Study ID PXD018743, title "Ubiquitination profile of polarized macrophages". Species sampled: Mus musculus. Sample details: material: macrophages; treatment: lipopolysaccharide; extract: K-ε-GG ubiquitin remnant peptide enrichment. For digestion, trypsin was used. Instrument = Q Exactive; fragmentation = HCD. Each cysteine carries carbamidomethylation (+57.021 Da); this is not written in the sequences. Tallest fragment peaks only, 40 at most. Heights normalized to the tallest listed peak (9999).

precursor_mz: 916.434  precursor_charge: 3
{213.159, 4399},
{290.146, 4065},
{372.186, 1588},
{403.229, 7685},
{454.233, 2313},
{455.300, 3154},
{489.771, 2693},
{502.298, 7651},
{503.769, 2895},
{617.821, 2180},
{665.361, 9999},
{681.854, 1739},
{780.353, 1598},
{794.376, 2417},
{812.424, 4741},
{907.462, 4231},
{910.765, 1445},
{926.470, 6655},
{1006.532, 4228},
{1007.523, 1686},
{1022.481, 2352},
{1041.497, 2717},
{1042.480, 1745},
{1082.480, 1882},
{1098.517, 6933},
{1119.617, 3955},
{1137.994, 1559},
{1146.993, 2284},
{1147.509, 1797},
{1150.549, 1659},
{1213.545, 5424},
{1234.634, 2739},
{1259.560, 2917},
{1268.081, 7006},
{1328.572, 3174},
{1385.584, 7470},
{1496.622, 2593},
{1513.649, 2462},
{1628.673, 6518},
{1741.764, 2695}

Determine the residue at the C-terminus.
R (arginine).

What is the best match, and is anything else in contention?
  LVK[GG]EGEHVIDQGDDGDNFYVIDR | 99%

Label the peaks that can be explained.
213.159 b2, 290.146 y2, 372.186 internal-K[GG]E, 403.229 y3, 454.233 b7(2+), 455.300 b3, 502.298 y4, 503.769 b8(2+), 617.821 b10(2+), 665.361 y5, 681.854 b11(2+), 812.424 y6, 907.462 b7, 910.765 p-NH3(3+), 926.470 y7, 1006.532 b8, 1041.497 y8, 1082.480 y19(2+), 1098.517 y9, 1119.617 b9, 1137.994 y20-H2O(2+), 1146.993 y20(2+), 1213.545 y10, 1234.634 b10, 1259.560 y21-NH3(2+), 1268.081 y21(2+), 1328.572 y11, 1385.584 y12, 1496.622 y13-NH3, 1513.649 y13, 1628.673 y14, 1741.764 y15

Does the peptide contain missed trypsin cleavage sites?
Zero.

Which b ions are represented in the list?
b2, b3, b7, b8, b9, b10 and b11.

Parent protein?
cAMP-dependent protein kinase type II-beta regulatory subunit (Prkar2b, P31324), residues 172 to 194.